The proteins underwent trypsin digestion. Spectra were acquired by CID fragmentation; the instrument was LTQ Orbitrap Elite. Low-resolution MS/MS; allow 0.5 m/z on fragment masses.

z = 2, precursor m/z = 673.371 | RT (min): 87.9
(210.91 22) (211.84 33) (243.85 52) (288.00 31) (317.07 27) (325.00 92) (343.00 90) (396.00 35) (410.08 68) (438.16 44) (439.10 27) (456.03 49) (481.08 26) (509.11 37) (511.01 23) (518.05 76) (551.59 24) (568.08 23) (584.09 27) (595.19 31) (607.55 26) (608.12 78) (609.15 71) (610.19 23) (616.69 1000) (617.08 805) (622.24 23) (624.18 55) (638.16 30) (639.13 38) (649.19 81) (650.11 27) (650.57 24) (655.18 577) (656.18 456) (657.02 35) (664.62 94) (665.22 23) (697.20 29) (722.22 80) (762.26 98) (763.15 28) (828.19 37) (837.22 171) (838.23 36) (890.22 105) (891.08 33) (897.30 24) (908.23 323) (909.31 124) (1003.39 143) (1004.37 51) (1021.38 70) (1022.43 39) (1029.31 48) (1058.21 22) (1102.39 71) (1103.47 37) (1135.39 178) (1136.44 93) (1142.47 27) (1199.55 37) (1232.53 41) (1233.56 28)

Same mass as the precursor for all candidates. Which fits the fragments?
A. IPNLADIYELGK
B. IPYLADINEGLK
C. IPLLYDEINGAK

A (IPNLADIYELGK). Matched b and y ions: 19 for A, 8 for B and 8 for C.

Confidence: very strong
Assigned peaks:
- 616.69: y_11++
- 908.23: y_8
- 1135.39: y_10
- 837.22: y_7
- 1003.39: y_9-H2O
- 909.31: y_8 M+1
- 890.22: y_8-H2O
- 1136.44: y_10 M+1
- 325.00: b_3
- 722.22: y_6
- 609.15: y_5
- 1021.38: y_9
- 624.18: b_6
- 1029.31: b_9
- 438.16: b_4
- 1232.53: y_11
- 1022.43: y_9 M+1
- 1199.55: b_11
- 509.11: b_5
- 838.23: y_7 M+1
- 891.08: y_8-H2O M+1
- 1233.56: y_11 M+1
- 317.07: y_3
- 1142.47: b_10
- 481.08: a_5
- 610.19: y_5 M+1
- 210.91: b_2